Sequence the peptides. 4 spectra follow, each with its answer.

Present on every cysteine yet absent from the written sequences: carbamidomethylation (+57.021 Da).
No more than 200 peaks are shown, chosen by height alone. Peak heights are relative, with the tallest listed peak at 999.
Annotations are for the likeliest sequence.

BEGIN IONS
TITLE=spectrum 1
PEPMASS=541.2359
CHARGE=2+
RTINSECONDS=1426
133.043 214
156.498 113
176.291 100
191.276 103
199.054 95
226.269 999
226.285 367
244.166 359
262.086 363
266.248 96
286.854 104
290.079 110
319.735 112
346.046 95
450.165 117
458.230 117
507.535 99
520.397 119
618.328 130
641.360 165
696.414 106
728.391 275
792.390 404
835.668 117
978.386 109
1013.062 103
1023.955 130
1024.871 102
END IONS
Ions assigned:
- y8, 792.390
- a2, 262.086
- y2, 244.166
- y8-CH4SO, 728.391
- a1, 133.043
- y7-CH4SO, 641.360
- y6, 618.328
- b2, 290.079
Proposed peptide: CESSGAM(+15.99)VPK
P(correct): 0.90
Competing matches: none
Molecular formula: C42H72N12O17S2
Mass error: -0.7 ppm
Matched intensity: 38%
Cleavages seen: 3 of 9
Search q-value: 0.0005

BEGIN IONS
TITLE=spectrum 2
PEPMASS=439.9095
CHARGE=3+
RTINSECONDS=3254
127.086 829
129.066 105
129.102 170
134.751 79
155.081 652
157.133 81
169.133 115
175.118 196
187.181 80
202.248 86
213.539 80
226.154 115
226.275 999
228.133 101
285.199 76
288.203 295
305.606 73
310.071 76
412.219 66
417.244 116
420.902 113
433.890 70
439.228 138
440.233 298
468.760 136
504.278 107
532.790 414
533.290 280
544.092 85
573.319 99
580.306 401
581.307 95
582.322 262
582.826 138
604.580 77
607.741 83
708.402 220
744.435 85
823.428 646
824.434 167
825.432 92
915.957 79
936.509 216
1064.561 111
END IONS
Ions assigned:
- a2, 127.086
- b2, 155.081
- y6, 823.428
- y9^2+, 532.790
- y4, 580.306
- y2, 288.203
- y9^2+ iso1, 533.290
- y10^2+, 582.322
- y5, 708.402
- y7, 936.509
- y1, 175.118
- y6 iso1, 824.434
- y10^2+ iso1, 582.826
- y7^2+, 468.760
- y3, 417.244
- a3, 226.154
- y11^3+, 420.902
- y9, 1064.561
- y8^2+, 504.278
- int. GA, 129.066
- int. VGA, 228.133
- y10-H2O^2+, 573.319
- y4 iso1, 581.307
- y6 iso2, 825.432
- y6^2+, 412.219
Proposed peptide: GPVGAIDKYEIR
P(correct): 0.99
Competing matches: none
Molecular formula: C59H96N16O18
Mass error: -1.7 ppm
Matched intensity: 68%
Cleavages seen: 11 of 11
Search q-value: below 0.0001

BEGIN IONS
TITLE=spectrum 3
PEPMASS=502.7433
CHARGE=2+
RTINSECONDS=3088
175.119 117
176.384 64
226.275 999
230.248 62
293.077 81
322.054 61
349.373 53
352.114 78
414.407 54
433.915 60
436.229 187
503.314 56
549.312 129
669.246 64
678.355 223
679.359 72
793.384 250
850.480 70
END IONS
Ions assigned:
- y6, 793.384
- y5, 678.355
- y3, 436.229
- y4, 549.312
- y1, 175.119
- y5 iso1, 679.359
Proposed peptide: NPDEIFNR
P(correct): 0.99
Competing matches: none
Molecular formula: C43H65N13O15
Mass error: -0.3 ppm
Matched intensity: 36%
Cleavages seen: 5 of 7
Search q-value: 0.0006

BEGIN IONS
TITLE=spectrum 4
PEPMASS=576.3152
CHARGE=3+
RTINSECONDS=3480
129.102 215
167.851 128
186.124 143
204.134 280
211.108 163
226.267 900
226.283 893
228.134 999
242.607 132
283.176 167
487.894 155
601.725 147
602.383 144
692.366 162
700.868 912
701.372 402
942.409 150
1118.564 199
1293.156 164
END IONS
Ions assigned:
- b2, 228.134
- y14^2+, 700.868
- y14^2+ iso1, 701.372
- y2, 204.134
- y1-H2O, 129.102
- y11, 1118.564
- int. PGK, 283.176
- b2-NH3, 211.108
- y14-NH3^2+, 692.366
- y6, 602.383
- y2-H2O, 186.124
Proposed peptide: VQVPGKNESDALATIGK
P(correct): 0.90
Competing matches: none
Molecular formula: C74H127N21O26
Mass error: -1.4 ppm
Matched intensity: 59%
Cleavages seen: 5 of 16
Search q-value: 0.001

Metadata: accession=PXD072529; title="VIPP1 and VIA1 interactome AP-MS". The study covers Synechocystis sp. PCC 6803 and Chlamydomonas reinhardtii. The sample: extract: co-immunoprecipitation eluate, in-gel trypsin digest. Cleavage enzyme: trypsin. Fragmentation used: HCD.